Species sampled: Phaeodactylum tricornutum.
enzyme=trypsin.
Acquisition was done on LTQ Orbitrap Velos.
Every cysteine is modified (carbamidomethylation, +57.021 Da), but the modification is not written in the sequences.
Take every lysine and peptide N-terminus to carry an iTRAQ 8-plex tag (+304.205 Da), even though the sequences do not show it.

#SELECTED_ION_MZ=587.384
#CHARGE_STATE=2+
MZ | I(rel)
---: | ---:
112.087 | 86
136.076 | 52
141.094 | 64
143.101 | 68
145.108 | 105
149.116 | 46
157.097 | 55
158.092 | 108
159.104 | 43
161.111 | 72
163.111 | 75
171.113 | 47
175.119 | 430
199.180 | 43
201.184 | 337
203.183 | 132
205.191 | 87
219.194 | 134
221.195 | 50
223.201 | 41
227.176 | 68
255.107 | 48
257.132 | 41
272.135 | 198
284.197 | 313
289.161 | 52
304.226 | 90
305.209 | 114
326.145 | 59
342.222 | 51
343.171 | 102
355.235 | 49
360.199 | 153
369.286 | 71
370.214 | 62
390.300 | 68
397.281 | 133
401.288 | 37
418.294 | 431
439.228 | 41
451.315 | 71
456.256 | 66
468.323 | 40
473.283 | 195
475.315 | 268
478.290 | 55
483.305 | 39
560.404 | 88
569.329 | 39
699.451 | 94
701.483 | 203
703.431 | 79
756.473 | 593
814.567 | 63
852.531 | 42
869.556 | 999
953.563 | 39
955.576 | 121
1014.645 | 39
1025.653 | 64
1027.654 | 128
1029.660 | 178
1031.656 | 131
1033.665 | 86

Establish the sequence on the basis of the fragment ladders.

Charge 2+ and m/z 587.384 put the neutral mass of the precursor at 1172.753 Da.

y ladder, read from the C-terminal end, beginning with water plus a proton (19.018):
y1 175.119: +156.101 = R
y2 289.161: +114.042 = N
y3 360.199: +71.038 = A
y4 473.283: +113.084 = L/I
y6 699.451: +226.168 = a mass that would fit L/I + L/I
y7 756.473: +57.022 = G
Remainder from the last y ion to MH+: 417.29 = L/I with the terminal +304.21

b ions read from the N-terminal end; the starting point is a proton (1.007):
b1 418.294: +417.287 = L/I with the terminal +304.21
b2 475.315: +57.021 = G
b4 701.483: +226.168 = a mass that would fit L/I + L/I
b5 814.567: +113.084 = L/I
Last b ion to MH+ minus water: 341.18 = residues left unassigned

Combined: LG[gap 226.168]LANR. These steps give only the mass of each gap. Leu and Ile weigh the same, so both are written L.

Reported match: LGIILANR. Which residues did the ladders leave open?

The gap of 226.168 is II, calculated 226.168.
Its calculated mass is 1172.755 Da, and the precursor gives 1172.753.

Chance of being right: 99%
Annotated peaks: immonium R-NH3 = 112.087 | y1-NH3+ = 158.092 | y1+ = 175.119 | y2-NH3+ = 272.135 | internal GII = 284.197 | y2+ = 289.161 | y3-NH3+ = 343.171 | y3+ = 360.199 | a1+ = 390.300 | internal GIIL = 397.281 | b1+ = 418.294 | y4-NH3+ = 456.256 | y4+ = 473.283 | b2+ = 475.315 | a3+ = 560.404 | y6+ = 699.451 | b4+ = 701.483 | y7+ = 756.473 | b5+ = 814.567